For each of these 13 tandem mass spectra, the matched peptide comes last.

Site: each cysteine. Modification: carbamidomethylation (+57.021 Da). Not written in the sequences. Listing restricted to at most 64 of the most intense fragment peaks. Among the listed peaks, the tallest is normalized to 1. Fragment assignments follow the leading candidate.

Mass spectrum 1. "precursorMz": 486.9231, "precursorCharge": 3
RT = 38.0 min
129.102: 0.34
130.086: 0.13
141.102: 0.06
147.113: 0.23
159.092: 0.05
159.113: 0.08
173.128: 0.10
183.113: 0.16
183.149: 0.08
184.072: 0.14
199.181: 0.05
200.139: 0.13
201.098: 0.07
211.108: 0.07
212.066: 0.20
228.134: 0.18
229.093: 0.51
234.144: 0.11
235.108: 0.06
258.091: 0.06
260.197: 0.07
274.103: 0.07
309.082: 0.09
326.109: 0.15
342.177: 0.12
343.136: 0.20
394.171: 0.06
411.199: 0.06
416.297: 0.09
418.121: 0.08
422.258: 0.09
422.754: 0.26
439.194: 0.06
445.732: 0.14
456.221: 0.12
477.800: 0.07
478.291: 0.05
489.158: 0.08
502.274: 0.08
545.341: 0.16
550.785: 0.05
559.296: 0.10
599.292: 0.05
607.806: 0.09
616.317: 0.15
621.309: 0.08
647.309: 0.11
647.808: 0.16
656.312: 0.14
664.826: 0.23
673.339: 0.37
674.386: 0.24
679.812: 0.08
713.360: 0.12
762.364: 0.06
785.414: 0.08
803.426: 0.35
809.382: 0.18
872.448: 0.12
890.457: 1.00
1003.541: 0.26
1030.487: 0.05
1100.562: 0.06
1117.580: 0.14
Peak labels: 147.11: y1, 260.20: y2, 416.30: y3, 545.34: y4, 674.39: y5, 803.43: y6, 890.46: y7, 445.73: y7^2+, 1003.54: y8, 502.27: y8^2+, 1117.58: y9, 559.30: y9^2+, 616.32: y10^2+, 673.34: y11^2+, 228.13: b2, 342.18: b3, 456.22: b4, 129.10: y1-H2O, 130.09: y1-NH3, 785.41: y6-H2O, 872.45: y7-H2O, 1100.56: y9-NH3, 550.79: y9-NH3^2+, 607.81: y10-NH3^2+, 664.83: y11-NH3^2+, 211.11: b2-NH3, 439.19: b4-NH3, 200.14: a2, 201.10: NN-CO internal, 229.09: NN internal, 343.14: NNN internal
Best match: INNNLSEEERIK
Confidence in the match: 99%
Not ruled out: none

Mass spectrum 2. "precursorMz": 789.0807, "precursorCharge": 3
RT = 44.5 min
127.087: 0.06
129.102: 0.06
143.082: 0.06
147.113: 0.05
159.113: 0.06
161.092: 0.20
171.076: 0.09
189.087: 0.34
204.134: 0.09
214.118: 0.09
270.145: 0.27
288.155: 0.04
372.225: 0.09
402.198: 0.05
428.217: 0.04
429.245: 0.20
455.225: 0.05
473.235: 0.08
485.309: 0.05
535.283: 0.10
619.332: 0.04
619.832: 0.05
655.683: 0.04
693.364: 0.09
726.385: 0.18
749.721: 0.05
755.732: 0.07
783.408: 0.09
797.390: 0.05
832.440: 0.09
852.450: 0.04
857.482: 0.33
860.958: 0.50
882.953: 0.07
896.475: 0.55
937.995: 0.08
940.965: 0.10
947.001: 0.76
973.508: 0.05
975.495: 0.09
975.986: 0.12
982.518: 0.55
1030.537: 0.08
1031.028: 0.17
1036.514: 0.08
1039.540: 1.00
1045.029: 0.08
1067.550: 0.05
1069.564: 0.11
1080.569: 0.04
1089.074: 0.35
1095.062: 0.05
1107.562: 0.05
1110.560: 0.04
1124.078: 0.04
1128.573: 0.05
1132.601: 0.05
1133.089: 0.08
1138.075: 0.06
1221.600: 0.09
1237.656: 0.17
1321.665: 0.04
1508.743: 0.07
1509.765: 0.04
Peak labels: 147.11: y1, 204.13: y2, 372.23: y4, 485.31: y5, 857.48: y8, 429.25: y8^2+, 1069.56: y10, 535.28: y10^2+, 1237.66: y12, 619.33: y12^2+, 832.44: y17^2+, 860.96: y18^2+, 896.48: y19^2+, 947.00: y20^2+, 982.52: y21^2+, 1039.54: y22^2+, 693.36: y22^3+, 1089.07: y23^2+, 726.39: y23^3+, 189.09: b2, 288.16: b3, 402.20: b4, 473.24: b5, 1128.57: b13, 1508.74: b17, 940.97: b20^2+, 129.10: y1-H2O, 852.45: y18-NH3^2+, 938.00: y20-H2O^2+, 973.51: y21-H2O^2+, 1030.54: y22-H2O^2+, 1031.03: y22-NH3^2+, 1080.57: y23-NH3^2+, 1124.08: y24-NH3^2+, 171.08: b2-H2O, 270.15: b3-H2O, 455.23: b5-H2O, 1110.56: b13-H2O, 161.09: a2, 783.41: precursor-NH3^3+, 143.08: AA internal, 214.12: VN internal, 619.83: y12^2+ iso1
Best match: TSVNATAGGARAAPAPDTRDLPAGK
Confidence in the match: 99%
Not ruled out: none

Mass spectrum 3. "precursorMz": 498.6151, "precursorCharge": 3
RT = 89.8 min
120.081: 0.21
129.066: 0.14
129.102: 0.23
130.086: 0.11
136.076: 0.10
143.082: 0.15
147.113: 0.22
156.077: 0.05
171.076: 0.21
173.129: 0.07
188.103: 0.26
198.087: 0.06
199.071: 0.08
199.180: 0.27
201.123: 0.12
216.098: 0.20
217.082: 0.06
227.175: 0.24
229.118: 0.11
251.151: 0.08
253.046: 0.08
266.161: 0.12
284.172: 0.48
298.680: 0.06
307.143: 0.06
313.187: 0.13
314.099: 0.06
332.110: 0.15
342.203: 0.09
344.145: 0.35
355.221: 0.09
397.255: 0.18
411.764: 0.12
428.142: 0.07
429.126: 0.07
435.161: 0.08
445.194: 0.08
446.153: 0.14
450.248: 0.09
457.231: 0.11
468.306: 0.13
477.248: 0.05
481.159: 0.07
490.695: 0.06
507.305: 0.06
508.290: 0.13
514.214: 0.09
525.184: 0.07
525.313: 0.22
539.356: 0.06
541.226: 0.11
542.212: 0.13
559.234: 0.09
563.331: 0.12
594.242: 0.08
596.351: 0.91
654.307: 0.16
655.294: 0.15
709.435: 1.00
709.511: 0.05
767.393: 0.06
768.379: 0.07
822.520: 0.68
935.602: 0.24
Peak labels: 147.11: y1, 284.17: y2, 397.26: y3, 525.31: y4, 596.35: y5, 298.68: y5^2+, 709.44: y6, 355.22: y6^2+, 822.52: y7, 411.76: y7^2+, 935.60: y8, 468.31: y8^2+, 216.10: b2, 446.15: b4, 559.23: b5, 129.10: y1-H2O, 130.09: y1-NH3, 266.16: y2-H2O, 507.31: y4-H2O, 508.29: y4-NH3, 198.09: b2-H2O, 199.07: b2-NH3, 314.10: b3-NH3, 428.14: b4-H2O, 429.13: b4-NH3, 541.23: b5-H2O, 542.21: b5-NH3, 654.31: b6-H2O, 655.29: b6-NH3, 767.39: b7-H2O, 768.38: b7-NH3, 188.10: a2, 199.18: LL-CO internal, 201.12: DL-CO internal, 217.08: TD internal, 227.18: LL internal, 229.12: DL internal, 251.15: LH internal, 313.19: LAQ internal, 332.11: TDD internal, 342.20: DLL internal, 344.15: DDL internal, 445.19: TDDL internal, 450.25: AQLH internal, 457.23: DDLL internal
Best match: NTDDLLLLAQLHK
Confidence in the match: 99%
Not ruled out: none

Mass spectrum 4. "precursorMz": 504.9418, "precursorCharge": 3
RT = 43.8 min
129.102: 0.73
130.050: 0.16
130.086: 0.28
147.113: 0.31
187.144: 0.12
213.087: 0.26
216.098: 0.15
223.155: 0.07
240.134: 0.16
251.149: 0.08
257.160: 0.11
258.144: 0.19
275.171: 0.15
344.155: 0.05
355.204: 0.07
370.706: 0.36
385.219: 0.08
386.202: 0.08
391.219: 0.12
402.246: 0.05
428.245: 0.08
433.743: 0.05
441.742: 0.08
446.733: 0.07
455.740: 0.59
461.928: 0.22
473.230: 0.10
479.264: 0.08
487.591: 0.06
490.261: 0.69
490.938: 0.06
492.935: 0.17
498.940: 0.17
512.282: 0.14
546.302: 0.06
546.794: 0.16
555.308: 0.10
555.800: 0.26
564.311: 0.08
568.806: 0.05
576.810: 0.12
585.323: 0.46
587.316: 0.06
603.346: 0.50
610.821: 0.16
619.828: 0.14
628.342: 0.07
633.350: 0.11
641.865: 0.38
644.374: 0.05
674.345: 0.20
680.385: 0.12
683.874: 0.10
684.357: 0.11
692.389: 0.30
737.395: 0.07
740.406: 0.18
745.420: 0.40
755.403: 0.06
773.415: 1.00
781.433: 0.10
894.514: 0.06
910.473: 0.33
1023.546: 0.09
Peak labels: 147.11: y1, 275.17: y2, 490.26: y4, 603.35: y5, 740.41: y6, 370.71: y6^2+, 585.32: y10^2+, 641.87: y11^2+, 428.25: y11^3+, 692.39: y12^2+, 461.93: y12^3+, 130.05: b1, 587.32: b5, 674.35: b6, 773.42: b7, 910.47: b8, 455.74: b8^2+, 512.28: b9^2+, 555.80: b10^2+, 619.83: b11^2+, 129.10: y1-H2O, 130.09: y1-NH3, 257.16: y2-H2O, 258.14: y2-NH3, 385.22: y3-H2O, 386.20: y3-NH3, 473.23: y4-NH3, 576.81: y10-NH3^2+, 633.35: y11-NH3^2+, 683.87: y12-NH3^2+, 213.09: b2-H2O, 755.40: b7-H2O, 446.73: b8-H2O^2+, 546.79: b10-H2O^2+, 610.82: b11-H2O^2+, 745.42: a7, 498.94: precursor-H2O^3+, 216.10: SQ internal, 223.16: HI-CO internal, 251.15: HI internal, 344.16: SQQ internal
Best match: [Acetyl]-STLSRSVHISQQK
Confidence in the match: 99%
Not ruled out: none

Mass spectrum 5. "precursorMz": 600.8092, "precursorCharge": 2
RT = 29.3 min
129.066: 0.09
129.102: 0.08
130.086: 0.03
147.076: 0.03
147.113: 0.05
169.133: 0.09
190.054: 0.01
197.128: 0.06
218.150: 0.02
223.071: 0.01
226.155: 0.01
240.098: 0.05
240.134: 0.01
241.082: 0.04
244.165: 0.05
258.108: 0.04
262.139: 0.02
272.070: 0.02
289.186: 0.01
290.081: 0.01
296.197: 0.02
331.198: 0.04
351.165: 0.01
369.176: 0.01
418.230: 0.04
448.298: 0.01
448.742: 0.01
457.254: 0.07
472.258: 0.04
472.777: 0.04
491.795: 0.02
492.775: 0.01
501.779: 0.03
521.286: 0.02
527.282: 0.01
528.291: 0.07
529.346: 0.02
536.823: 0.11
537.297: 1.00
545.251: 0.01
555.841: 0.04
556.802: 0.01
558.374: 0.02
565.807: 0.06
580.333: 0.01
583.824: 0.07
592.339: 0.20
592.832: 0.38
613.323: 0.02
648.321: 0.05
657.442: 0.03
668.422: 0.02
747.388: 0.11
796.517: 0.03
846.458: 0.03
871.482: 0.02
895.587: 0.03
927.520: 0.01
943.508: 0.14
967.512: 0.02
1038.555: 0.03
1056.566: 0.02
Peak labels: 147.11: y1, 331.20: y3, 418.23: y4, 648.32: y6, 747.39: y7, 846.46: y8, 943.51: y9, 472.26: y9^2+, 258.11: b2, 129.10: y1-H2O, 130.09: y1-NH3, 527.28: y10-H2O^2+, 240.10: b2-H2O, 241.08: b2-NH3
Best match: EQPVVTESPSK
Confidence in the match: 95%
Not ruled out: none

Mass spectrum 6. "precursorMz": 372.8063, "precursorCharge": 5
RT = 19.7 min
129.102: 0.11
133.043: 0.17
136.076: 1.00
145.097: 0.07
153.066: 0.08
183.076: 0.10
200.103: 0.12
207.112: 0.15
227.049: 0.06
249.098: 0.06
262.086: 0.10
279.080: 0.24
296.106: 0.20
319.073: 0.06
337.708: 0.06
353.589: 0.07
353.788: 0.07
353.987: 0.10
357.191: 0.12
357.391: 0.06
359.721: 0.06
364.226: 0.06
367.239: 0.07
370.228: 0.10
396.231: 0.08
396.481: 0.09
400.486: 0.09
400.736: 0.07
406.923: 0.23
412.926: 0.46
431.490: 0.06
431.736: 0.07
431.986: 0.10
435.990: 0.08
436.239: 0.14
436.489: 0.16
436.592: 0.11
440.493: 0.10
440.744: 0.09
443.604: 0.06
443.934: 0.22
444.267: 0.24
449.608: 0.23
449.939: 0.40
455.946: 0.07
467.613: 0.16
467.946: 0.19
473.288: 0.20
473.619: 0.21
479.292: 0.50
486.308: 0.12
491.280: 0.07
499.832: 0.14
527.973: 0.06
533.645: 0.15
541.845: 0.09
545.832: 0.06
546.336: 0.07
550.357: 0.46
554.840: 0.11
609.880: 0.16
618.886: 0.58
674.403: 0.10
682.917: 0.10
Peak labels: 499.83: y8^2+, 550.36: y9^2+, 367.24: y9^3+, 618.89: y10^2+, 412.93: y10^3+, 682.92: y11^2+, 479.29: y12^3+, 533.65: y13^3+, 262.09: b2, 129.10: y1-H2O, 541.85: y9-NH3^2+, 609.88: y10-H2O^2+, 674.40: y11-NH3^2+, 133.04: immonium C(cam), 136.08: immonium Y
Best match: TCYAQHTQVRAIRKK
Confidence in the match: 90%
Not ruled out: none

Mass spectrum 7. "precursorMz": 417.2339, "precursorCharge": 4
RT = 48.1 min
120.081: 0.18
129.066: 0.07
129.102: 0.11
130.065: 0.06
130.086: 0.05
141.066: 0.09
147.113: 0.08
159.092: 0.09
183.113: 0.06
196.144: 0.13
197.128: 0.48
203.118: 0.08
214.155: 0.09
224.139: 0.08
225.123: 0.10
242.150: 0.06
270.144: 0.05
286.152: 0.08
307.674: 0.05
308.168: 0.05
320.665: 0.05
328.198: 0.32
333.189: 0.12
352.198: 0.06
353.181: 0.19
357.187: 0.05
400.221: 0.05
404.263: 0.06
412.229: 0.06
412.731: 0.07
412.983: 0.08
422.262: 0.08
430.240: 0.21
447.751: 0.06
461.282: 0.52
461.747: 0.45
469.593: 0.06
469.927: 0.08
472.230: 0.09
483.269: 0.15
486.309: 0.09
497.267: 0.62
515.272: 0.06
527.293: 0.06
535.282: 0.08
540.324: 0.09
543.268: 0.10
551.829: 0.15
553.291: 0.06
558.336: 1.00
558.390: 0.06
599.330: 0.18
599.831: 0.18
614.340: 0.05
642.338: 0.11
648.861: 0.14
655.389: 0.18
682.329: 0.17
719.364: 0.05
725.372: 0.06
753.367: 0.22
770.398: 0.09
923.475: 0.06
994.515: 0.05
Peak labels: 147.11: y1, 404.26: y3, 461.28: y4, 558.34: y5, 655.39: y6, 328.20: y6^2+, 599.33: y10^2+, 648.86: y11^2+, 242.15: b2, 129.10: y1-H2O, 130.09: y1-NH3, 540.32: y5-H2O, 224.14: b2-H2O, 225.12: b2-NH3, 352.20: b3-H2O, 353.18: b3-NH3, 923.48: b7-NH3, 461.75: b7-H2O^2+, 994.52: b8-NH3, 497.27: b8-H2O^2+, 214.16: a2, 412.73: precursor-H2O^4+, 412.98: precursor-NH3^4+, 286.15: RE internal, 357.19: REA internal, 412.23: PGTR internal, 472.23: WRE internal, 543.27: WREA internal, 159.09: immonium W, 599.83: y10^2+ iso1
Best match: QLQVWREAPPGTRK
Confidence in the match: 99%
Not ruled out: none

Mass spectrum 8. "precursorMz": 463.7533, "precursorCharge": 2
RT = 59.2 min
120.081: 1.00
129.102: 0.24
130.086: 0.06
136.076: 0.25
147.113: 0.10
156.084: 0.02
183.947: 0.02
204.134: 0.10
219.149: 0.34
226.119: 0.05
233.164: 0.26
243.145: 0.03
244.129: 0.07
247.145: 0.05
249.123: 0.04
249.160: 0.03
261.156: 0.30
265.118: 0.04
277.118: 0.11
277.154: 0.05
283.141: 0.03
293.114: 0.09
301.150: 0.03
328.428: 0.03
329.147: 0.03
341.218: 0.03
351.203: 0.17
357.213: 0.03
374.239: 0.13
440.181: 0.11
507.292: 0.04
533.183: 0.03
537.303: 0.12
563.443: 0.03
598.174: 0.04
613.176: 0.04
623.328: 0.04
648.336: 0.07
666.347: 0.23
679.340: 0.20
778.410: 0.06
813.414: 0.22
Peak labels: 147.11: y1, 374.24: y3, 537.30: y4, 813.41: y6, 261.16: b2, 666.35: b5, 129.10: y1-H2O, 130.09: y1-NH3, 243.15: y2-H2O, 244.13: y2-NH3, 357.21: y3-NH3, 648.34: b5-H2O, 233.16: a2, 249.12: FE-CO internal, 249.16: YL-CO internal, 265.12: EY-CO internal, 277.12: FE internal, 277.15: YL internal, 293.11: EY internal, 440.18: FEY internal, 120.08: immonium F, 136.08: immonium Y
Best match: IFEYLNK
Confidence in the match: 99%
Not ruled out: none

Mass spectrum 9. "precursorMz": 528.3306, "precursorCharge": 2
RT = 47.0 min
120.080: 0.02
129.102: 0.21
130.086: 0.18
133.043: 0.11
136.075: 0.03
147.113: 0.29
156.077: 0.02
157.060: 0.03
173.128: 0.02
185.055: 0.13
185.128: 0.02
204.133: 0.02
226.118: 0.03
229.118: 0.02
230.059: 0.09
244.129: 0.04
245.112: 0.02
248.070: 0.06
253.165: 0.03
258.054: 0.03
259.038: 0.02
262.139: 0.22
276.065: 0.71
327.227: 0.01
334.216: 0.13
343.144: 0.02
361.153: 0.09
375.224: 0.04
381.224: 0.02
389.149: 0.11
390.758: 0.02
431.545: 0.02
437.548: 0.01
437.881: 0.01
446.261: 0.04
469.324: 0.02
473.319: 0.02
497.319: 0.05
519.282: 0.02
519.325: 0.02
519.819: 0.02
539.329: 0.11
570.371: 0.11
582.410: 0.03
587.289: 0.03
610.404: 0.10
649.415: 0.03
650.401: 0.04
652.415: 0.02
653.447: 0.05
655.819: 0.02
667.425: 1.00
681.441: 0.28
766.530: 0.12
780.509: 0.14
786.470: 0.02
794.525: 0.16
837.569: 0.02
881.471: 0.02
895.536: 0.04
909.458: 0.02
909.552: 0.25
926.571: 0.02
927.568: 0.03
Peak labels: 147.11: y1, 262.14: y2, 375.22: y3, 446.26: y4, 786.47: y7, 497.32: b4, 610.40: b5, 681.44: b6, 794.53: b7, 909.55: b8, 129.10: y1-H2O, 130.09: y1-NH3, 244.13: y2-H2O, 245.11: y2-NH3, 253.17: b2-NH3, 381.22: b3-NH3, 469.32: a4, 582.41: a5, 653.45: a6, 766.53: a7, 519.33: precursor-H2O^2+, 519.82: precursor-NH3^2+
Best match: IRQVLALDK
Confidence in the match: 99%
Not ruled out: none

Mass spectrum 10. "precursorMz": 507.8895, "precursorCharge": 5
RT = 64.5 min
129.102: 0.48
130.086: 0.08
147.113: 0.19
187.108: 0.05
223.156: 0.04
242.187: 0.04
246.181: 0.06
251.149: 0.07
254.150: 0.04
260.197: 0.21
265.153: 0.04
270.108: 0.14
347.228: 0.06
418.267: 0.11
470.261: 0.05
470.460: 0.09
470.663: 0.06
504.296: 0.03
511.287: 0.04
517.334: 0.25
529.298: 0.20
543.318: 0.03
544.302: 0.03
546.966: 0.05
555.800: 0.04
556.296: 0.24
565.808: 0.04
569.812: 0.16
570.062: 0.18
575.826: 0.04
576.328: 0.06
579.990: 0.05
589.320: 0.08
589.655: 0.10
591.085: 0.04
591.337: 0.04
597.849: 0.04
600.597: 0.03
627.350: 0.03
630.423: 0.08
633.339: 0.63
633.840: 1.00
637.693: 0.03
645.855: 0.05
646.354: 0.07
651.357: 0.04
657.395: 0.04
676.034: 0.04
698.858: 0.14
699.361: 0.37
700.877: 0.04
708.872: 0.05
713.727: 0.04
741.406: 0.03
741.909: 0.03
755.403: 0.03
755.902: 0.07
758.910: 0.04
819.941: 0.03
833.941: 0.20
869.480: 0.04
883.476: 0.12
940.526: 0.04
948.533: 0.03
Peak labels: 147.11: y1, 260.20: y2, 529.30: y5, 265.15: y5^2+, 657.40: y6, 251.15: b2, 833.94: b15^2+, 556.30: b15^3+, 883.48: b16^2+, 589.32: b16^3+, 129.10: y1-H2O, 130.09: y1-NH3, 242.19: y2-H2O, 511.29: y5-H2O, 223.16: a2, 270.11: PGD internal, 589.66: b16^3+ iso1
Best match: HLDGRDLLVRHAPGEVIKPGDLK
Confidence in the match: 90%
Not ruled out: none

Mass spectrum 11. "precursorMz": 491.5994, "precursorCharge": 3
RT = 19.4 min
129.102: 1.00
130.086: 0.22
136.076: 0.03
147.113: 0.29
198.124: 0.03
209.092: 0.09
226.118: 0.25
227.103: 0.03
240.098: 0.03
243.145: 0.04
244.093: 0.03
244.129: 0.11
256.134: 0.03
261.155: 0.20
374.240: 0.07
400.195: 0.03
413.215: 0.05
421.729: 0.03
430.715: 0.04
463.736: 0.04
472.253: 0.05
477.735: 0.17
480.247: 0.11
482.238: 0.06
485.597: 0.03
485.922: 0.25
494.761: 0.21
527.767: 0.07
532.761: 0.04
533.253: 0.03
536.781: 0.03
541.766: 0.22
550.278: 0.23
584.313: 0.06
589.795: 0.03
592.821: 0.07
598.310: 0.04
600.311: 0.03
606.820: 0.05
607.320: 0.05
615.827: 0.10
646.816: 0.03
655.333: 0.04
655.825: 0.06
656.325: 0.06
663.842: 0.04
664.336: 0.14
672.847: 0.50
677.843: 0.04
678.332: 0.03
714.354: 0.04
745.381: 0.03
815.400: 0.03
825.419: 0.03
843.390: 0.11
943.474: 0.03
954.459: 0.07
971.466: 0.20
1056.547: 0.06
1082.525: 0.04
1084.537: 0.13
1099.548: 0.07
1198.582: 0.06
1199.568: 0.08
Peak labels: 147.11: y1, 261.16: y2, 374.24: y3, 745.38: y6, 615.83: y10^2+, 672.85: y11^2+, 243.15: b2, 421.73: b7^2+, 1099.55: b9, 550.28: b9^2+, 606.82: b10^2+, 663.84: b11^2+, 129.10: y1-H2O, 130.09: y1-NH3, 244.13: y2-NH3, 664.34: y11-NH3^2+, 226.12: b2-NH3, 256.13: b4-NH3^2+, 825.42: b7-NH3, 413.22: b7-NH3^2+, 954.46: b8-NH3, 477.74: b8-NH3^2+, 1082.53: b9-NH3, 541.77: b9-NH3^2+, 598.31: b10-NH3^2+, 655.33: b11-NH3^2+, 485.60: precursor-H2O^3+, 485.92: precursor-NH3^3+, 244.09: NE internal, 400.20: NER internal, 607.32: b10^2+ iso1
Best match: KNERISNEQLNK
Confidence in the match: 99%
Not ruled out: none

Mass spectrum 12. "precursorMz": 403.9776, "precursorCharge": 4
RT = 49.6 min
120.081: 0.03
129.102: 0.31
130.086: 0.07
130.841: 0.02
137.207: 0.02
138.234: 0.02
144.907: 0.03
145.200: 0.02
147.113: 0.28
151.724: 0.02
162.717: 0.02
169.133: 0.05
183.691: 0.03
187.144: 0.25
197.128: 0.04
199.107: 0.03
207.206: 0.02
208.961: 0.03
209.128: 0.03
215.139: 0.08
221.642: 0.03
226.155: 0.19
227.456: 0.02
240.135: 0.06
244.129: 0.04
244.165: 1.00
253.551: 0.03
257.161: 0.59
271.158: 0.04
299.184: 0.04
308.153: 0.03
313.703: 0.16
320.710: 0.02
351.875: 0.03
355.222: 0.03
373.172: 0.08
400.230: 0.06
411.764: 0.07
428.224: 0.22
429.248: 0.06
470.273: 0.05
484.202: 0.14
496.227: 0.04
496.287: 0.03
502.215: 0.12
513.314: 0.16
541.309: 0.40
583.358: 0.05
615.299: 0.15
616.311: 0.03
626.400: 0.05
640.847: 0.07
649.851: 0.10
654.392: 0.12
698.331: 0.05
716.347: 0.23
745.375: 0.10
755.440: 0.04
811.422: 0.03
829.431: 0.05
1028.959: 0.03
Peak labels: 147.11: y1, 244.17: y2, 745.38: y6, 299.18: b3, 428.22: b4, 541.31: b5, 271.16: b5^2+, 654.39: b6, 755.44: b7, 129.10: y1-H2O, 130.09: y1-NH3, 226.16: y2-H2O, 400.23: a4, 513.31: a5, 626.40: a6, 373.17: EKD internal, 470.27: AREL internal, 502.22: EEKD internal
Best match: AARELLTLEEKDPK
Confidence in the match: 99%
Not ruled out: none

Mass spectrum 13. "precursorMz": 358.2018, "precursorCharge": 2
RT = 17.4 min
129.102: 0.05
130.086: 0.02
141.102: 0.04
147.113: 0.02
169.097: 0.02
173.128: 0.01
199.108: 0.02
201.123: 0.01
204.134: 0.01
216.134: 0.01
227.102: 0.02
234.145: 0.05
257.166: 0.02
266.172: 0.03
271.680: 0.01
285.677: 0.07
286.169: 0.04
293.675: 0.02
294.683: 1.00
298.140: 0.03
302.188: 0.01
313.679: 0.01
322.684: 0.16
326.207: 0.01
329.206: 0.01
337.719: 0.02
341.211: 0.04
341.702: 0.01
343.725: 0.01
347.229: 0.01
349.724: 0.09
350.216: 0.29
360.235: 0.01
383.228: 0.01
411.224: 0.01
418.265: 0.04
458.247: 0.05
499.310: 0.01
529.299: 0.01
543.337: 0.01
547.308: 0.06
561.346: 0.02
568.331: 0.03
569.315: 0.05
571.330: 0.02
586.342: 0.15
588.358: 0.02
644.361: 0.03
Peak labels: 147.11: y1, 234.15: y2, 347.23: y3, 418.27: y4, 547.31: y5, 644.36: y6, 322.68: y6^2+, 169.10: b2, 298.14: b3, 129.10: y1-H2O, 130.09: y1-NH3, 216.13: y2-H2O, 201.12: y4-NH3^2+, 529.30: y5-H2O, 313.68: y6-H2O^2+, 141.10: a2
Best match: APEAISK
Confidence in the match: 99%
Not ruled out: none

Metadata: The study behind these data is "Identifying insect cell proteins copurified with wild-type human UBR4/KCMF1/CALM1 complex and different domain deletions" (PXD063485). Species sampled: Trichoplusia ni. Recorded for this sample: strain: High Five cells; material: purified recombinant human UBR4/KCMF1/CALM1 complex with copurified insect proteins; extract: HisTrap affinity and size-exclusion purification. The protease used was trypsin. Which instrument and fragmentation? Orbitrap Exploris 480 and HCD.